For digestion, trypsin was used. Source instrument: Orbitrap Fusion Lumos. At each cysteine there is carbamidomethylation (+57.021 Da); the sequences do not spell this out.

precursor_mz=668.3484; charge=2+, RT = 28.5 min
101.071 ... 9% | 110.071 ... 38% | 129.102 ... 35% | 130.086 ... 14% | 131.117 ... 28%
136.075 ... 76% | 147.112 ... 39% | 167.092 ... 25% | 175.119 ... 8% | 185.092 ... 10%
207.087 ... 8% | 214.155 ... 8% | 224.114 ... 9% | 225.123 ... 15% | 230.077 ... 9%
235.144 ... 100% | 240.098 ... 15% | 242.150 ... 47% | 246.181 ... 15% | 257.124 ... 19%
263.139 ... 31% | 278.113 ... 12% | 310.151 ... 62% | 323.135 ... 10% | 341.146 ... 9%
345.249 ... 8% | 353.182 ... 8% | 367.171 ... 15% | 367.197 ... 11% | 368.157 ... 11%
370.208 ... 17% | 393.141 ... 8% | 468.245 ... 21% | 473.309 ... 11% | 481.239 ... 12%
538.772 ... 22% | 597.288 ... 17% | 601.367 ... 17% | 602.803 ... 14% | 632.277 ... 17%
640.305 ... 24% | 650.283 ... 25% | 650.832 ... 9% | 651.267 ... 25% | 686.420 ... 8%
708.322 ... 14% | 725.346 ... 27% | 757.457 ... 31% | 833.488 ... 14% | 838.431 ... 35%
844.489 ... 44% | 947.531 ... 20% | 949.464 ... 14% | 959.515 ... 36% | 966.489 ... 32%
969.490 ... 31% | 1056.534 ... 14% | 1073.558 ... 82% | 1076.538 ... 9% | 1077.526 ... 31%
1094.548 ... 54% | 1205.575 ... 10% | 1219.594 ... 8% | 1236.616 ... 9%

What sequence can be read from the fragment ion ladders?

Given a precursor m/z of 668.3484 and a charge of 2+, the neutral mass equals 1334.682 Da.

The y series goes from the C-terminus, and its starting value is water plus a proton (19.018):
y1 147.112: +128.094 = K
y2 246.181: +99.069 = V
y3 345.249: +99.068 = V
y4 473.309: +128.060 = Q
y5 601.367: +128.058 = Q
y 757.457: +156.090 = a gap that may be R, or G + V (this step gives no order)
y 844.489: +87.032 = S
y 959.515: +115.026 = D
y 1073.558: +114.043 = N
y 1236.616: +163.058 = Y
Last y ion to whole peptide (MH+): 99.07 = V

These steps get as far as VYNDS[156.090]QQVVK, leaving the gaps open.

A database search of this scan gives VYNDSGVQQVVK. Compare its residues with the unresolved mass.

- GV: calculated 156.090, observed 156.090
The whole peptide comes to 1334.683 Da, against 1334.682 measured.

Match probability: 0.99
Annotated peaks:
ion	m/z
a2	235.144
y10	1073.558
Imm-Y	136.075
y8	844.489
y1	147.112
y9	959.515
y1-H2O	129.102
b2	263.139
y7	757.457
y5	601.367
y2	246.181
y1-NH3	130.086
y10-NH3	1056.534
y4	473.309
y11	1236.616
Imm-Q	101.071
y11-NH3	1219.594
y3	345.249
internal-YND	393.141